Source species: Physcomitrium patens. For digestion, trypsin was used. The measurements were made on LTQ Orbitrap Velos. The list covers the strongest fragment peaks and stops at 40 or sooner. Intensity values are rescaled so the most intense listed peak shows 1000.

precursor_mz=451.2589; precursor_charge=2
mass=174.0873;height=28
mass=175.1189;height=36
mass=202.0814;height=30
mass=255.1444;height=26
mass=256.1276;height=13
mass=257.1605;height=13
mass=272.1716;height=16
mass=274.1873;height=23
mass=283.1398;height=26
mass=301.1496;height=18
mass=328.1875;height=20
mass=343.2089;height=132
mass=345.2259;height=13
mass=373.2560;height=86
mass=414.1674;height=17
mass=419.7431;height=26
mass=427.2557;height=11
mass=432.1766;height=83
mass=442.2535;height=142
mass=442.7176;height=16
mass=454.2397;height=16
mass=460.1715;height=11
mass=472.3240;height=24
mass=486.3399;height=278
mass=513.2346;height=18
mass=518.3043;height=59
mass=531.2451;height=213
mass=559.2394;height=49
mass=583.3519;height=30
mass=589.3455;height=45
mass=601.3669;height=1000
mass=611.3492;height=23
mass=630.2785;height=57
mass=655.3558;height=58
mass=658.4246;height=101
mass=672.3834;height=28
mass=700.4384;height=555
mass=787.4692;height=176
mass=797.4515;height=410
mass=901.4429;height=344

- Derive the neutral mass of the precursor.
  The expression (m/z − 1.00728) × 2 evaluates to 900.503 Da.

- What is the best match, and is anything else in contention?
    NSVDLVVR, probability 0.99

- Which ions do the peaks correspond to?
  601.3669 → y5
700.4384 → y6
486.3399 → y4
787.4692 → y7
442.2535 → parent-H2O(2+)
373.2560 → y3
175.1189 → y1
583.3519 → y5-H2O
202.0814 → b2
174.0873 → a2
283.1398 → b3-H2O
274.1873 → y2
328.1875 → int. VDL
301.1496 → b3
257.1605 → y2-NH3
427.2557 → int. VDLV

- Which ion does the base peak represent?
  Identity of m/z 601.3669: y5 - the last 5 residues (DLVVR), charge 1+.

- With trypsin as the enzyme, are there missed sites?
  Zero.

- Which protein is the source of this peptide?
  Uncharacterized protein (LOC112278633, A0A2K1I9Q9), residues 278 to 285.